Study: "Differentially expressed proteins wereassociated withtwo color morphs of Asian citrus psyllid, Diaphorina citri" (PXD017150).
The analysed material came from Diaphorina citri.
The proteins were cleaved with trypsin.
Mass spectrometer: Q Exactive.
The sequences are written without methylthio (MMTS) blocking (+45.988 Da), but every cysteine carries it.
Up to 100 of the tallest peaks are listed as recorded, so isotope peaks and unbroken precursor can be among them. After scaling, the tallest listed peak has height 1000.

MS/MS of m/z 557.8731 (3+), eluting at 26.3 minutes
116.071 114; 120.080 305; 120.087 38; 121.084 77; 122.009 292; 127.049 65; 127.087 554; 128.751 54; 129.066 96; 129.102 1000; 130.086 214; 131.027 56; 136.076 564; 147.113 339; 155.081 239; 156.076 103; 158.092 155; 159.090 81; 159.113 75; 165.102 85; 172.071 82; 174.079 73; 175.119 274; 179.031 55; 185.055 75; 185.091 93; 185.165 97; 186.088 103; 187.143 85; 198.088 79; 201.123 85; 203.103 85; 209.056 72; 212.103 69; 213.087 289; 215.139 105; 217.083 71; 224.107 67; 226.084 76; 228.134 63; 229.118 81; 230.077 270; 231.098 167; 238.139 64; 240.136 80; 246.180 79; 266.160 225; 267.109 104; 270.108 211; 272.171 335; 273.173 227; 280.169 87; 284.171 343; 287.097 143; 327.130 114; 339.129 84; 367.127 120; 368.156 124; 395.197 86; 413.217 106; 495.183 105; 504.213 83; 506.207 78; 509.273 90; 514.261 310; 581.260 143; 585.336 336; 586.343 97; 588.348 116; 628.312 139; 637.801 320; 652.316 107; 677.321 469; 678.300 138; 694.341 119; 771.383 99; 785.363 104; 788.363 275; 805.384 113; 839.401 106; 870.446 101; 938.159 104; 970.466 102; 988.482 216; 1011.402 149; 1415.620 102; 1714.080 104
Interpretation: GPDNAGCGCQYTEHK (very strong)
PTMs: only the fixed ones
Theoretical neutral mass: 1670.5946 Da
Error: +1.7 ppm
Intensity explained: 41%
Bonds covered: 9 of 14
Protein match: Papilin (LOC103506440, A0A3Q0ISG3)
Protein's organism: Diaphorina citri
Peak assignments:
147.113: y1
284.171: y2
413.217: y3
514.261: y4
677.321: y5
805.384: y6
1011.402: y8
506.207: y8^2
155.081: b2
270.108: b3
129.102: y1-H2O
130.086: y1-NH3
266.160: y2-H2O
788.363: y6-NH3
367.127: b4-NH3
495.183: b6-NH3
127.087: a2
327.130: internal-PDN
368.156: internal-TEH
136.076: imm(Y)